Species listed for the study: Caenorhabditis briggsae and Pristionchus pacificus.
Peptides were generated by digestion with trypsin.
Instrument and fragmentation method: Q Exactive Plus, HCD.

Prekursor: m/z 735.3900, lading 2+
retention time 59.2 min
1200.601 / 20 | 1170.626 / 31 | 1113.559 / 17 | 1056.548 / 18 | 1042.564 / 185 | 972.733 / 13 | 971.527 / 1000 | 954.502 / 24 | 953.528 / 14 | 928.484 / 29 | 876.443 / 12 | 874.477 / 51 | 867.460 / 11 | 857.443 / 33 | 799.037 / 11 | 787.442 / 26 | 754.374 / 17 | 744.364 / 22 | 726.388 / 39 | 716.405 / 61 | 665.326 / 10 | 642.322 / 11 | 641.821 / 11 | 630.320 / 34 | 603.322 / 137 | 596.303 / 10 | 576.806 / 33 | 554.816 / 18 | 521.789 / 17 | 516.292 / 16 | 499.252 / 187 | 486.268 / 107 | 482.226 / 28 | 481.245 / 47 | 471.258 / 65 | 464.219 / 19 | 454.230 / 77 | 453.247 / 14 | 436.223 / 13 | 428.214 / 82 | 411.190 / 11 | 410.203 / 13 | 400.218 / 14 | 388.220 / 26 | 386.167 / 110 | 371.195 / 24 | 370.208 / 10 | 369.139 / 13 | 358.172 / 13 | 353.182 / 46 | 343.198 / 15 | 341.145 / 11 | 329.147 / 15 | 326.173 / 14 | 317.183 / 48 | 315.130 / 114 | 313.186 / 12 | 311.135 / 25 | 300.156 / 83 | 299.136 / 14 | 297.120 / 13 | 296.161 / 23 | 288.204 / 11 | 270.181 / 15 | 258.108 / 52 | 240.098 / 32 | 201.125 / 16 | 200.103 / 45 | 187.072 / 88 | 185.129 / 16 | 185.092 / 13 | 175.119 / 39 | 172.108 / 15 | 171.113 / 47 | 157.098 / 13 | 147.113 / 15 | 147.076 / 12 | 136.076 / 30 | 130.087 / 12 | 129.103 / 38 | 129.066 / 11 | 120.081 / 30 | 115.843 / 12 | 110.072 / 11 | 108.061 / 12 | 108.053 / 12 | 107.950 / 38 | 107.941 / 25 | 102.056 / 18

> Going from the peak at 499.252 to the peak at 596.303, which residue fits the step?
The two peaks differ by 97.051; this matches proline (P), residue mass 97.053.

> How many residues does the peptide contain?
The peptide is 14 residues long.

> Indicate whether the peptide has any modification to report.
Modifications to report: none.

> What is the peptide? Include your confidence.
LGEQAPSAISNNLR (prob. 0.99)

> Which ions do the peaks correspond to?
102.056 imm. E
157.098 internal PS-CO
171.113 b2
172.108 internal QA-CO
175.119 y1
185.092 internal PS
185.129 internal AI
187.072 internal GE
200.103 internal QA
201.125 internal IS
240.098 internal EQ-H2O
258.108 internal EQ
288.204 y2
297.120 internal GEQ-H2O
300.156 b3
311.135 internal EQA-H2O
315.130 internal GEQ
329.147 internal EQA
386.167 internal GEQA
400.218 a4
410.203 b4-H2O
411.190 b4-NH3
428.214 b4
471.258 a5
481.245 b5-H2O
482.226 b5-NH3
486.268 y9++
499.252 b5
516.292 y4
521.789 y10++
576.806 y11-H2O++
596.303 b6
603.322 y5
641.821 y12-NH3++
642.322 y12-NH3++ isotope
665.326 b7-H2O
716.405 y6
726.388 precursor-H2O++
754.374 b8
787.442 y7
857.443 y8-NH3
867.460 b9
874.477 y8
971.527 y9
1042.564 y10
1170.626 y11

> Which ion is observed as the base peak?
What appears at m/z 971.527 is y9, namely the last 9 residues (PSAISNNLR), charge 1+.

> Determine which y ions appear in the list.
y1, y2, y4, y5, y6, y7, y8, y9, y10 and y11.

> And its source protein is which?
Uncharacterized protein (WBGene00102306, A0A2A6C4S3, Pristionchus pacificus), residues 261 to 274.